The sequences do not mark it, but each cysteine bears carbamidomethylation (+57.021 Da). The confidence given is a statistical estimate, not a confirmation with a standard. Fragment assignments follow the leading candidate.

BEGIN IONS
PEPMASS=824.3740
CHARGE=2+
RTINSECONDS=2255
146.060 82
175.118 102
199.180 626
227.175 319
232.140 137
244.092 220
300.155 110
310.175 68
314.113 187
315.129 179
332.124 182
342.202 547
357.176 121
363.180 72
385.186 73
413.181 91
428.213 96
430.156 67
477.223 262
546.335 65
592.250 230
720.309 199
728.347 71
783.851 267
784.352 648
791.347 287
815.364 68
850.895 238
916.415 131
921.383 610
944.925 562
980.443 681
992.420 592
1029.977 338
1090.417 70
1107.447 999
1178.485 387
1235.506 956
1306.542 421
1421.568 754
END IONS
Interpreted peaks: y(1) +R at 175.12, y(2) +G at 232.14, y(8) at 921.38, y(9) +A at 992.42, y(10) +D at 1107.45, y(11) +A at 1178.49, y(12) +G at 1235.51, y(13) +A at 1306.54, y(14) +D at 1421.57, b(2) +LL at 227.18, b(3) +D at 342.20, y(10)-NH3 at 1090.42, a(2) at 199.18, precursor-H2O(2+) at 815.36, int(QD) at 244.09, int(LDA) at 300.16, int(AQD) at 315.13, int(LDAG) at 357.18
Candidates:
* LLDAGADANAQDNM(+15.99)GR | near certain
Modifications: oxidation on M14
Calculated mass: 1646.7318 Da
Precursor mass error: +1.0 ppm
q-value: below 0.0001
Protein match: Neurogenic locus notch homolog protein 2 (NOTCH2, Q04721)
Residues: 1896-1911
Organism: Homo sapiens
Observed mass: 1646.733 Da

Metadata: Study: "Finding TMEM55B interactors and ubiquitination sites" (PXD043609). The sample was taken from Homo sapiens. Sample details: strain: U2OS; material: cells; genotype: overexpression of TMEM55B-GFP; extract: GFP immunoprecipitation, gel bands. Digested with trypsin. Note that the data were acquired on Orbitrap Fusion Lumos with HCD fragmentation.